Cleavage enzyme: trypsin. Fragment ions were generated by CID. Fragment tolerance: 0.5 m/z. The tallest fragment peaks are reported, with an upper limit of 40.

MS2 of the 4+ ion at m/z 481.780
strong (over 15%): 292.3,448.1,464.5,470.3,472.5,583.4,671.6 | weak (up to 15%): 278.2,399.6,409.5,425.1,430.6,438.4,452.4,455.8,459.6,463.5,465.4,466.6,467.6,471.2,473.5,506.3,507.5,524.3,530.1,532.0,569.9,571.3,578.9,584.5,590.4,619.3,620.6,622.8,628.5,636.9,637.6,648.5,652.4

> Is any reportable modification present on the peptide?
No modifications to list.

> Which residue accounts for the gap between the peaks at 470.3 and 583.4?
The gap equals 113.1 and corresponds to leucine or isoleucine (L/I), which has a residue mass of 113.1.

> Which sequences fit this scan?
RPTDLPLRLPLQDVYK 99%

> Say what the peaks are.
524.3	y4
622.8	y10^2+
671.6	y11^2+
448.1	y11^3+
470.3	b4
583.4	b5
532.0	b9^2+
636.9	b11^2+
292.3	b5^2+ or y2-H2O
471.2	b4 isotope
584.5	b5 isotope

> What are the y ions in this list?
y4, y10 and y11.